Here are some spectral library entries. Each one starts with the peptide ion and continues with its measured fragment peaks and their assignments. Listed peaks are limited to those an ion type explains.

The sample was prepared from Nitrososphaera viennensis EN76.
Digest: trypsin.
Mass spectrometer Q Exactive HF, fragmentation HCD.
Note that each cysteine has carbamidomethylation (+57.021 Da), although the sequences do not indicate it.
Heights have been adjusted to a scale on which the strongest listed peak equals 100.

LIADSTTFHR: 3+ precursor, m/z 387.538
120.080 11 immonium F
157.133 13 internal IA-CO
158.092 3 y1-NH3
159.076 22 internal AD-CO
161.091 6 internal ST-CO
171.076 4 internal ST-H2O
175.071 6 internal DS-CO
175.118 42 y1
185.128 9 internal IA
187.071 35 internal AD
189.086 4 internal ST
199.180 100 a2
203.066 4 internal DS
227.175 17 b2
256.092 6 internal ADS-H2O
271.644 4 y4-H2O++
274.102 7 internal ADS
280.649 6 y4++
285.133 3 internal FH
295.150 6 y2-NH3
300.155 4 internal IAD
312.177 24 y2
322.168 5 y5-H2O++
331.173 9 y5++
365.683 5 y6-H2O++
374.689 20 y6++
423.197 4 y7-H2O++
432.202 15 y7++
442.219 3 y3-NH3
458.715 9 y8-H2O++
459.246 31 y3
467.720 28 y8++
524.262 5 y9++
542.282 2 y4-H2O
543.269 3 y4-NH3
560.292 51 y4
643.327 2 y5-H2O
644.316 2 y5-NH3
661.339 28 y5
730.359 3 y6-H2O
731.348 3 y6-NH3
748.371 51 y6
863.398 32 y7
934.434 13 y8
Conf.: 99%

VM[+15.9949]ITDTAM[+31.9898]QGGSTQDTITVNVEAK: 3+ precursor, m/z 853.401
129.102 11 y1-H2O
147.112 16 y1
171.076 8 internal ST-H2O
189.087 8 internal ST
214.118 13 internal VN
218.149 26 y2
230.113 14 internal TQ
244.092 8 internal QD
247.110 66 b2
270.109 8 internal DTA-H2O
288.118 8 internal DTA
292.095 9 internal M[+31.9898]Q
315.164 9 internal TVN
329.181 15 y3-H2O
345.141 8 internal TQD
347.191 31 y3
360.194 20 b3
414.197 7 internal NVEA
446.257 19 y4
461.241 15 b4
543.276 8 y5-NH3
560.302 59 y5
576.267 8 b5
600.317 9 y11-H2O++
659.309 7 b6-H2O
659.371 33 y6
730.342 10 b7-H2O
748.352 12 b7
760.418 100 y7
824.405 7 y16++
873.502 33 y8
893.368 7 b8-H2O
911.385 15 b8
974.545 31 y9
1039.446 9 b9
1089.581 52 y10
1153.482 9 b11
1200.603 9 y11-NH3
1217.628 21 y11
1240.518 7 b12
1318.680 10 y12
1519.757 9 y15
Conf.: 90%